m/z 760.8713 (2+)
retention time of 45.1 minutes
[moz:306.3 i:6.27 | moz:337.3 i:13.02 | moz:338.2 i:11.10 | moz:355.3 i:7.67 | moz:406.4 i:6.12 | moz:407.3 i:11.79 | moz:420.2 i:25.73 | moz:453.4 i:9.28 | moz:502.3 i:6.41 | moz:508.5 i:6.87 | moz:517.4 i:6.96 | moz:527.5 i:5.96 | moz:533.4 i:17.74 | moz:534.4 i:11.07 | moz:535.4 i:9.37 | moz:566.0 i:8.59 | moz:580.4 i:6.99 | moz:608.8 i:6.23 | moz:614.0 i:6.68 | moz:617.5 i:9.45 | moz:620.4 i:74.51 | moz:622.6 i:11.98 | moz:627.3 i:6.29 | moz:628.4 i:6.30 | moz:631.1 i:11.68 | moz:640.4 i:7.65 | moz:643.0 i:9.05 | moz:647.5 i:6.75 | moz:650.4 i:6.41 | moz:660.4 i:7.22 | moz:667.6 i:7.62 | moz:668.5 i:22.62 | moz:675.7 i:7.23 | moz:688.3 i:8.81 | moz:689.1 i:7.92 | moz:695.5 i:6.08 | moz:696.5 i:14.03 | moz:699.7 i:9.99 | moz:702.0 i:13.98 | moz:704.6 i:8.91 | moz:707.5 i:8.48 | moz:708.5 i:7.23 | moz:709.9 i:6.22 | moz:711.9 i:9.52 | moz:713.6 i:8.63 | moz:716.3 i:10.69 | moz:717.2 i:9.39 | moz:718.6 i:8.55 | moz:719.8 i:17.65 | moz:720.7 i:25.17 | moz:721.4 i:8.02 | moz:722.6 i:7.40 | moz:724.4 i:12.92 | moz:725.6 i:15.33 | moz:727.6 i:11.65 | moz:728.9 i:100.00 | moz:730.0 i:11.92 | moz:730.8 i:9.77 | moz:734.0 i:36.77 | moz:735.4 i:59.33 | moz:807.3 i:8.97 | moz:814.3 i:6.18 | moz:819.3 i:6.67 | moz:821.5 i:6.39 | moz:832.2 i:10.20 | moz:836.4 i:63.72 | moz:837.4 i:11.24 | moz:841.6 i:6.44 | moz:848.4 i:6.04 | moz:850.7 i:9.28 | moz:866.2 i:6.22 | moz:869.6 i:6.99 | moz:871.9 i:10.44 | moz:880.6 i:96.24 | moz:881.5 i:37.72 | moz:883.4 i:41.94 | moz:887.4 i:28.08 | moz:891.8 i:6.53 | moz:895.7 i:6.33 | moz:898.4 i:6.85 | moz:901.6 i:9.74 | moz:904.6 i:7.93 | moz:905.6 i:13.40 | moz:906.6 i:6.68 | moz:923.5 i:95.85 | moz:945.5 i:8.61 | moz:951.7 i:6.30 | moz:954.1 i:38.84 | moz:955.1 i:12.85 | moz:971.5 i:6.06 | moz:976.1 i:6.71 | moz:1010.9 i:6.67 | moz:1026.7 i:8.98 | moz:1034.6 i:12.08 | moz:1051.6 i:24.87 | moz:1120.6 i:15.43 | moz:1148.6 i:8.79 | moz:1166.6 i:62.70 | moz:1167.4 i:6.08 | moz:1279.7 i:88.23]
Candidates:
1. QILS[Formyl]QSTDSLNMR (fairly confident, 90%)
Chemical formula: C61H105N19O24S
Theoretical neutral mass: 1519.7301 Da
Precursor mass error: -1.3 ppm
Intensity explained: 41%
Bonds covered: 10 of 12
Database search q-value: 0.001
Observed mass: 1519.728 Da
Stretches of unproven order: Q1-I2, M12-R13
Marked peaks: 306.3: y2, 337.3: b3-H2O, 355.3: b3, 420.2: y3, 453.4: b4-NH3 or y8-H2O^2, 533.4: y4, 580.4: b5-H2O, 620.4: y5, 640.4: y11^2, 668.5: b6-NH3, 735.4: y6, 819.3: y7-NH3, 836.4: y7, 837.4: y7 13C, 883.4: b8-H2O, 901.6: b8, 923.5: y8, 971.5: b9-NH3, 1051.6: y9, 1148.6: y10-H2O, 1166.6: y10, 1167.4: y10 13C, 1279.7: y11

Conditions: The study's record names Mus musculus and Rattus norvegicus. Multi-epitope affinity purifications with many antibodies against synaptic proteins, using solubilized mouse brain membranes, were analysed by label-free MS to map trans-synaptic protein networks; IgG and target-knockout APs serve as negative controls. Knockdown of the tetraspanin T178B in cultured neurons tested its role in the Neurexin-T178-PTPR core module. Sample details: material: brain membrane fraction; genotype: NRX3 knockout; treatment: affinity purification with anti-NRX3; method: Orbitrap Elite, CID top10. Digestion was done with trypsin. Ion dissociation was performed by CID. Low-resolution MS/MS; allow 0.5 m/z on fragment masses.